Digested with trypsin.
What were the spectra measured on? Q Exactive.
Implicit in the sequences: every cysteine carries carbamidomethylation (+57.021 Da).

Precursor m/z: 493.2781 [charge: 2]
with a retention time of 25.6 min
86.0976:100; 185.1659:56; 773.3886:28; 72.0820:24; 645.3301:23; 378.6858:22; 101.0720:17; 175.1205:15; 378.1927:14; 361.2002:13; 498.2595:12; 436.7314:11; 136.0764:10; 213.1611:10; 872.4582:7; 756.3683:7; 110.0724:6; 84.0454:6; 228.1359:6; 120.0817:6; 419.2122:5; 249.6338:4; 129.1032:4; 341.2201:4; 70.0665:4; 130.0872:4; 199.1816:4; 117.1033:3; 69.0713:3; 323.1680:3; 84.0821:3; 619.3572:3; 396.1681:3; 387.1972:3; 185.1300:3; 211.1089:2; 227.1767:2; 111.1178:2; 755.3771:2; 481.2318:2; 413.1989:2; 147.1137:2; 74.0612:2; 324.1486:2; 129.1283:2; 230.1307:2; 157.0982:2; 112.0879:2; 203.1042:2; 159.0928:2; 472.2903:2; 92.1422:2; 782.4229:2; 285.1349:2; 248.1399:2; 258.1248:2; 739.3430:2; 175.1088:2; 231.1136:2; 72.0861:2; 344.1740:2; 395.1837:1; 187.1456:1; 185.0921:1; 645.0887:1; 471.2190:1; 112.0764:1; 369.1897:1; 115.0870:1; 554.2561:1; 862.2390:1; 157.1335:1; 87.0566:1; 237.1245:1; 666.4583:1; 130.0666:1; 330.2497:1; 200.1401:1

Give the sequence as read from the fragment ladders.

Taking the precursor at m/z 493.2781 with its charge of 2+, we get a neutral mass of 984.542 Da.

y ladder as read from the C-terminus, with water plus a proton (19.018) as the base:
y1 175.1205: +156.1027 = R
y2 361.2002: +186.0797 = W
y3 498.2595: +137.0593 = H
y4 645.3301: +147.0706 = F
y5 773.3886: +128.0585 = Q
y6 872.4582: +99.0696 = V
Intact peptide (MH+) less the final y ion: 113.09 = L/I

Starting from a proton (1.007), the b series reads from the N-terminus:
b2 213.1611: +212.1538 = possibly L/I + V
b3 341.2201: +128.0590 = Q

The peptide matched here is IVQFHWR; its mass is calculated as 984.529 Da. Caveat: nothing in these steps tells L from I.

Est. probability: 0.99
Interpreted peaks:
175.12 → y1
361.20 → y2
498.26 → y3
645.33 → y4
323.17 → y4(2+)
773.39 → y5
387.20 → y5(2+)
872.46 → y6
436.73 → y6(2+)
213.16 → b2
341.22 → b3
344.17 → y2-NH3
481.23 → y3-NH3
756.37 → y5-NH3
378.69 → y5-NH3(2+)
185.17 → a2
200.14 → VQ-CO internal
228.14 → VQ internal
285.13 → FH internal
324.15 → HW internal
471.22 → FHW internal
72.08 → immonium V
84.05 → immonium Q-NH3
86.10 → immonium L/I
101.07 → immonium Q
110.07 → immonium H
112.09 → immonium R-NH3
120.08 → immonium F
159.09 → immonium W